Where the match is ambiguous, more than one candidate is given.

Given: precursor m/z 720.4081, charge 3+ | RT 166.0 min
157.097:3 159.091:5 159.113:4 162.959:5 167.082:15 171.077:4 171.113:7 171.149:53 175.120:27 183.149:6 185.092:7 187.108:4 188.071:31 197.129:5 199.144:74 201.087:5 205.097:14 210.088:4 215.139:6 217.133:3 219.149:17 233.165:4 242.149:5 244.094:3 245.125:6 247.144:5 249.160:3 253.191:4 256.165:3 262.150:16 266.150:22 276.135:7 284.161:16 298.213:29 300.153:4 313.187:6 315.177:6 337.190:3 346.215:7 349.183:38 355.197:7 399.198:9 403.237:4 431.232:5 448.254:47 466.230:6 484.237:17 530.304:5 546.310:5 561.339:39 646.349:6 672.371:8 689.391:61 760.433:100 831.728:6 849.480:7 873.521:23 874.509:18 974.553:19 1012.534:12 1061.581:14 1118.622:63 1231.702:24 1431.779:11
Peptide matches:
- VVVFPSVAELGSTLAQLVSSR - 99%
Mods: none; Chemical formula: C97H163N25O30; Monoisotopic mass: 2158.1998 Da
Peak annotations:
ion	m/z
int PS-CO	157.097
int SV-CO	159.113
int PS-H2O	167.082
int VA	171.113
a2	171.149
y1	175.120
int PS	185.092
int SV	187.108
int TL-H2O	197.129
b2	199.144
int AE	201.087
int TL	215.139
int VF-CO	219.149
int QL	242.149
y2-NH3	245.125
int VF	247.144
y2	262.150
int PSV-H2O	266.150
int PSV	284.161
b3	298.213
int VAE	300.153
int LAQ	313.187
int VVF	346.215
y3	349.183
int PSVA	355.197
y4-NH3	431.232
y4	448.254
int PSVAE	484.237
y5	561.339
y6-NH3	672.371
y6	689.391
y7	760.433
y8	873.521
y9	974.553
y10	1061.581
y11	1118.622
y12	1231.702
y14	1431.779

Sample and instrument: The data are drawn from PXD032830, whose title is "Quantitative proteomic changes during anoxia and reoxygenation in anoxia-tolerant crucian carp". Sample conditions: organism: Carassius carassius. Peptides were produced with trypsin as the protease. Spectrometer: Q Exactive.